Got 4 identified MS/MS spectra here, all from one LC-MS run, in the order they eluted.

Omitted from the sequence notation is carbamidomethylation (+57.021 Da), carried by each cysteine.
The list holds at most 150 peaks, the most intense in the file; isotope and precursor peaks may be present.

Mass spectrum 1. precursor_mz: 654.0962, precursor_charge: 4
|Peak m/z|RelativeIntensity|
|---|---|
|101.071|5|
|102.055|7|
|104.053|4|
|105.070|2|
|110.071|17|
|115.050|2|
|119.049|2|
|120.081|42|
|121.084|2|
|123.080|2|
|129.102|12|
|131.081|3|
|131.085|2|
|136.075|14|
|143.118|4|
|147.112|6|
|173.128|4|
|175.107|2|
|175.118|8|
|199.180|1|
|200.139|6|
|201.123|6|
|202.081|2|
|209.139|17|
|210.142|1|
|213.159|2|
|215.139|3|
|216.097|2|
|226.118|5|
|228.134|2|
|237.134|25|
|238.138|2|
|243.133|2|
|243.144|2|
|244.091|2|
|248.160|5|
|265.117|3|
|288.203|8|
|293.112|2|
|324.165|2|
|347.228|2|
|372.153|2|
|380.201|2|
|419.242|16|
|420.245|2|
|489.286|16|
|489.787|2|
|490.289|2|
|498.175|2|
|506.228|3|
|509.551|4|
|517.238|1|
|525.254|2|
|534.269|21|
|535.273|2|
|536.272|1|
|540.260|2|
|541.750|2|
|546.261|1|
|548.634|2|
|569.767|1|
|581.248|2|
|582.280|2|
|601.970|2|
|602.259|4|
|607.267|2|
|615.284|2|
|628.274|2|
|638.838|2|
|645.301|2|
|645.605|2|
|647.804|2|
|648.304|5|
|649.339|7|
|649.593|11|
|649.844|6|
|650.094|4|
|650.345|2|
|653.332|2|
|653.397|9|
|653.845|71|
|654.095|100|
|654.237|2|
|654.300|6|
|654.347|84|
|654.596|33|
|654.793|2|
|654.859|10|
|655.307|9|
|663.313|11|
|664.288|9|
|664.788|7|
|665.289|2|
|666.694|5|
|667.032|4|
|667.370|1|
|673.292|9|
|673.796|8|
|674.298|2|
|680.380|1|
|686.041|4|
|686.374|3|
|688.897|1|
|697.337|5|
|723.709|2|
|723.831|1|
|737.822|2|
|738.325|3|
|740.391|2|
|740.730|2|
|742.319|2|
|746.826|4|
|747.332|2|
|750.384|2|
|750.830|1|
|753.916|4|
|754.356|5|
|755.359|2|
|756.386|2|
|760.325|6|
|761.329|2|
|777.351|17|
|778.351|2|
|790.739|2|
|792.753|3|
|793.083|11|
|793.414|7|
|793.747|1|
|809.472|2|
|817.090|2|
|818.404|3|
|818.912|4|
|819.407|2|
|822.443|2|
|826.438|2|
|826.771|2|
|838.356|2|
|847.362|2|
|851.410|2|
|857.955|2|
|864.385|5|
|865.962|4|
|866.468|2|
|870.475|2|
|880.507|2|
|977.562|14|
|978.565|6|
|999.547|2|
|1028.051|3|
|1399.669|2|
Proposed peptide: HVSAYGPGLSHGMVNKPATFTIVTK isolated at M+1 [90%]
What each peak is: 147.112 y1; 248.160 y2; 347.228 y3; 809.472 y7; 880.507 y8; 977.562 y9; 489.286 y9++; 753.916 y14++; 822.443 y15++; 548.634 y15+++; 865.962 y16++; 999.547 y19++; 666.694 y19+++; 1028.051 y20++; 792.753 y23+++; 237.134 b2; 324.165 b3; 615.284 b6; 582.280 b12++; 647.804 b13++; 697.337 b14++; 754.356 b15++; 818.404 b16++; 601.970 b18+++; 129.102 y1-H2O; 540.260 b5-H2O; 209.139 a2; 649.339 prec-H2O++++; 649.593 prec-NH3++++; 653.845 prec++++; 173.128 int LS-CO; 201.123 int LS; 213.159 int IV; 215.139 int TI; 243.144 int NK; 104.053 imm(M); 110.071 imm(H); 120.081 imm(F); 136.075 imm(Y); 121.084 imm(F) isotope; 210.142 a2 isotope; 238.138 b2 isotope; 489.787 y9++ isotope; 490.289 y9++ 2nd isotope; 648.304 b13++ isotope; 649.844 prec-NH3++++ isotope; 650.094 prec-NH3++++ 2nd isotope; 650.345 prec-NH3++++ 3rd isotope; 654.095 prec++++ isotope; 654.347 prec++++ 2nd isotope; 654.596 prec++++ 3rd isotope; 667.032 y19+++ isotope; 667.370 y19+++ 2nd isotope; 793.083 y23+++ isotope; 793.414 y23+++ 2nd isotope; 793.747 y23+++ 3rd isotope; 818.912 b16++ isotope; 819.407 b16++ 2nd isotope; 866.468 y16++ isotope; 978.565 y9 isotope

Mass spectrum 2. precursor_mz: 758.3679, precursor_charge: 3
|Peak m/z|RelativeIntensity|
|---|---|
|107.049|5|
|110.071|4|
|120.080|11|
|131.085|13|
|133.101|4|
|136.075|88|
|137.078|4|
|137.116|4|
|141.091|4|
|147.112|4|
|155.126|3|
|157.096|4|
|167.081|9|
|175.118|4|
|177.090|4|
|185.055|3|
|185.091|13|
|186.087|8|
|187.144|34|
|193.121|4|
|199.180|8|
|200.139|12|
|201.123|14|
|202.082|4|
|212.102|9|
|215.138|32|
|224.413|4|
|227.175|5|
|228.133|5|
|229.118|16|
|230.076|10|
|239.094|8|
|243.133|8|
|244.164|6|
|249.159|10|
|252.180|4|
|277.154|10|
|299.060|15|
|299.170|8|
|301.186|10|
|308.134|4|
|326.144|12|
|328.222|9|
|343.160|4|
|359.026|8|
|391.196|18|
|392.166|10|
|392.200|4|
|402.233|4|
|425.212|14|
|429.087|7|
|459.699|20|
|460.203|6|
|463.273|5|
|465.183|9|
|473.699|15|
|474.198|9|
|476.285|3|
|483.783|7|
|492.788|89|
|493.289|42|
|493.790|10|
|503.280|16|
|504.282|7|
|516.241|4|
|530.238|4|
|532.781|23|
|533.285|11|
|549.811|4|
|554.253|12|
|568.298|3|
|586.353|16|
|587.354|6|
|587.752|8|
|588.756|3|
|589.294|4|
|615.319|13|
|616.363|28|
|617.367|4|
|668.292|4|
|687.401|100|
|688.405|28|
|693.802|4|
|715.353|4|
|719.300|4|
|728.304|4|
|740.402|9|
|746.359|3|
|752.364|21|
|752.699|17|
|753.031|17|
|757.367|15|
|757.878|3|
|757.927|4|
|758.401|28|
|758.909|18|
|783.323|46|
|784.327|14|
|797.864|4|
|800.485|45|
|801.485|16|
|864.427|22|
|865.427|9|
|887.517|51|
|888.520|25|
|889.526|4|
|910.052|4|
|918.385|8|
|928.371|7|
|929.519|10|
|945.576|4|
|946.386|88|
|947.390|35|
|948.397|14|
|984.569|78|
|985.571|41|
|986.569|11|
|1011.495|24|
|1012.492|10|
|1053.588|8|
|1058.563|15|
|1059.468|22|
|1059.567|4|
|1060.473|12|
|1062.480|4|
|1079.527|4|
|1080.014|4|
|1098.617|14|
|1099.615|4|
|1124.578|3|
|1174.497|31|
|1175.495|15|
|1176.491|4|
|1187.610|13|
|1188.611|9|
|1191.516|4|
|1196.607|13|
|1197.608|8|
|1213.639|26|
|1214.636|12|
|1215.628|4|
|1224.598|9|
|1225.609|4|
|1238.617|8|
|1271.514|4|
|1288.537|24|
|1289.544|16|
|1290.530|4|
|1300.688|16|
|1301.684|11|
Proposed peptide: TSHVENDYIDNPSLALTTGPK isolated at M+1 [90%]
What each peak is: 147.112 y1; 244.164 y2; 301.186 y3; 402.233 y4; 503.280 y5; 616.363 y6; 687.401 y7; 800.485 y8; 887.517 y9; 984.569 y10; 492.788 y10++; 1098.617 y11; 549.811 y11++; 1213.639 y12; 326.144 b3; 425.212 b4; 554.253 b5; 668.292 b6; 783.323 b7; 392.166 b7++; 946.386 b8; 473.699 b8++; 1059.468 b9; 530.238 b9++; 1174.497 b10; 587.752 b10++; 1288.537 b11; 483.783 y10-H2O++; 1196.607 y12-NH3; 308.134 b3-H2O; 928.371 b8-H2O; 465.183 b8-NH3++; 1271.514 b11-NH3; 728.304 b13-NH3++; 918.385 a8; 752.364 prec-NH3+++; 157.096 int PS-CO; 167.081 int PS-H2O; 185.091 int PS; 187.144 int LT-CO; 201.123 int SL; 202.082 int ND-CO; 212.102 int NP; 215.138 int LT; 229.118 int VE; 230.076 int ND; 249.159 int YI-CO; 277.154 int YI; 343.160 int VEN; 110.071 imm(H); 136.075 imm(Y); 137.078 imm(Y) isotope; 474.198 b8++ isotope; 493.289 y10++ isotope; 493.790 y10++ 2nd isotope; 504.282 y5 isotope; 617.367 y6 isotope; 688.405 y7 isotope; 752.699 prec-NH3+++ isotope; 753.031 prec-NH3+++ 2nd isotope; 784.327 b7 isotope; 801.485 y8 isotope; 888.520 y9 isotope; 889.526 y9 2nd isotope; 947.390 b8 isotope; 948.397 b8 2nd isotope; 985.571 y10 isotope; 986.569 y10 2nd isotope; 1060.473 b9 isotope; 1099.615 y11 isotope; 1175.495 b10 isotope; 1176.491 b10 2nd isotope; 1197.608 y12-NH3 isotope; 1214.636 y12 isotope; 1289.544 b11 isotope

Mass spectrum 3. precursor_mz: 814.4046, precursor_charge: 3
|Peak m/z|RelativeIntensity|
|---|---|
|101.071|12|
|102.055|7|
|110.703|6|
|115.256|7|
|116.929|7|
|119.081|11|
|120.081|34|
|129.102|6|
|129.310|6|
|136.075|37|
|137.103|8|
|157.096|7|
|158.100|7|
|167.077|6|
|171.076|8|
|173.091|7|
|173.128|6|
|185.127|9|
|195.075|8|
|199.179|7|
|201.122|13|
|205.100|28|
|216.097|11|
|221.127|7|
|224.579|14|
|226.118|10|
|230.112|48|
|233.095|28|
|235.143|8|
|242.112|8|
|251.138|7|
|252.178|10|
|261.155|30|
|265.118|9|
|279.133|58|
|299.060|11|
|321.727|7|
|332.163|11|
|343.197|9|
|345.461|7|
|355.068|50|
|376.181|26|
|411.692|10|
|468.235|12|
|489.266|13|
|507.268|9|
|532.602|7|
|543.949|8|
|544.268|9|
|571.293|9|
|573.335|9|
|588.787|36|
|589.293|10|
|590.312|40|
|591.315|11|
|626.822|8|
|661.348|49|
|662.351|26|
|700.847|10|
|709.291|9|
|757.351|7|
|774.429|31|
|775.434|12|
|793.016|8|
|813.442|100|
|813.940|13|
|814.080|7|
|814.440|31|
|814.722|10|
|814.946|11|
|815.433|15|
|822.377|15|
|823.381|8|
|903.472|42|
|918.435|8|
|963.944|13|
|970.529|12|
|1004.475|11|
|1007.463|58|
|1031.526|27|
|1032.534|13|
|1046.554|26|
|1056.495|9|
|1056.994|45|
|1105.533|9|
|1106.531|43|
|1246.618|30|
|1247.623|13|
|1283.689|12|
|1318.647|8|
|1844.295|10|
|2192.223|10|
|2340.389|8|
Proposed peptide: TQMNSFLLSTASQQEIATLDNK isolated at M+1 [90%]
What each peak is: 261.155 y2; 376.181 y3; 489.266 y4; 590.312 y5; 661.348 y6; 774.429 y7; 903.472 y8; 1031.526 y9; 1246.618 y11; 230.112 b2; 709.291 b6; 822.377 b7; 129.102 y1-H2O; 507.268 y9-H2O++; 571.293 y10-H2O++; 700.847 y13-H2O++; 918.435 b8-NH3; 1004.475 b9-H2O; 1105.533 b10-H2O; 101.071 imm(Q); 102.055 imm(E); 120.081 imm(F); 591.315 y5 isotope; 662.351 y6 isotope; 775.434 y7 isotope; 823.381 b7 isotope; 1032.534 y9 isotope; 1106.531 b10-H2O isotope; 1247.623 y11 isotope

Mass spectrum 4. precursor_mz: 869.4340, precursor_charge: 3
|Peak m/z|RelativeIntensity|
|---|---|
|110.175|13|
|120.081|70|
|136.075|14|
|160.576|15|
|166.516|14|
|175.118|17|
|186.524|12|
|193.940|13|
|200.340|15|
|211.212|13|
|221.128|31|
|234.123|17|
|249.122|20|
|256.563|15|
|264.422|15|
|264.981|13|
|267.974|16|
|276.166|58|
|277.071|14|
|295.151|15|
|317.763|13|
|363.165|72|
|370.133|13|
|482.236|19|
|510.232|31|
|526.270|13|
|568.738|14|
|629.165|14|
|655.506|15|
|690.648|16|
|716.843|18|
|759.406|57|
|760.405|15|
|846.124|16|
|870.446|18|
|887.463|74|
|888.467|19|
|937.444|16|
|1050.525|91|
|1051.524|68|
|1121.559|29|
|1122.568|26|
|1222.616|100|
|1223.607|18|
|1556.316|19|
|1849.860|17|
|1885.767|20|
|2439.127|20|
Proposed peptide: TFNFPETVFTTVTAYQNQQITR [90%]
What each peak is: 175.118 y1; 276.166 y2; 759.406 y6; 887.463 y7; 1050.525 y8; 1121.559 y9; 1222.616 y10; 249.122 b2; 363.165 b3; 510.232 b4; 221.128 a2; 482.236 a4; 120.081 imm(F); 136.075 imm(Y); 760.405 y6 isotope; 888.467 y7 isotope; 1051.524 y8 isotope; 1122.568 y9 isotope

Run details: Material from Homo sapiens was analysed. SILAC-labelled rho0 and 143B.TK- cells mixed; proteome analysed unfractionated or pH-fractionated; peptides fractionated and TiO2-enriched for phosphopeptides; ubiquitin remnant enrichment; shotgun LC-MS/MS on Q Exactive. The protease used was trypsin. Precursors were fragmented using HCD.